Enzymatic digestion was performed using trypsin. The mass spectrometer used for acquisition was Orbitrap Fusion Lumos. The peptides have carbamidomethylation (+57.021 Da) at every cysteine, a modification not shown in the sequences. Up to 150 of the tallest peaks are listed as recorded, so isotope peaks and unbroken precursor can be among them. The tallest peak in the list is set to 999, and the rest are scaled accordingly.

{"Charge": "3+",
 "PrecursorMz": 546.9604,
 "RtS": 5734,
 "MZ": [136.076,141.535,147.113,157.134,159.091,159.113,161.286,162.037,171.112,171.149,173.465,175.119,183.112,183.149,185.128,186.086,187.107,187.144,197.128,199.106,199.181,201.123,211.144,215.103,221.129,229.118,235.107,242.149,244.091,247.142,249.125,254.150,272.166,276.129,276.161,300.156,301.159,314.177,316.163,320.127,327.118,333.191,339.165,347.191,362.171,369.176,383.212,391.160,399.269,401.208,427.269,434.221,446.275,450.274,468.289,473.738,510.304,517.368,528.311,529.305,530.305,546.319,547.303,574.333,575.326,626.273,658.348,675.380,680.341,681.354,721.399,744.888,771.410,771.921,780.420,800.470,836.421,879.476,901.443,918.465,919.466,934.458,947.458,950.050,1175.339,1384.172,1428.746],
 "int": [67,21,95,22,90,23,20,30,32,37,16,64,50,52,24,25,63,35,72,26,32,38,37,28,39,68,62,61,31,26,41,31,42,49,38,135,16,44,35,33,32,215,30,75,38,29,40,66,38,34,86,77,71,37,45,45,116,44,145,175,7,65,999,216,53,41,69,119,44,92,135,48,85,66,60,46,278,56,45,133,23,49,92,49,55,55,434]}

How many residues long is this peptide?
Length: 14 residues.

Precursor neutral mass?
From (m/z − 1.00728) × 3 we get 1637.859 Da.

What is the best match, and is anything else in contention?
KGQITFQDFGALWK (almost certain)

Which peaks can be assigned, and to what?
y1: 147.113
y2: 333.191
y3: 446.275
y5: 574.333
y6: 721.399
y7: 836.421
b3: 314.177
b4: 427.269
b5: 528.311
b6: 675.380
b8: 918.465
y2-NH3: 316.163
y8-NH3: 947.458
y8-H2O++: 473.738
b5-H2O: 510.304
b6-NH3: 658.348
b8-NH3: 901.443
a4: 399.269
GAL internal: 242.149
FQD internal: 391.160
immonium W: 159.091
b8 isotope: 919.466

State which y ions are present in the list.
y1, y2, y3, y5, y6 and y7.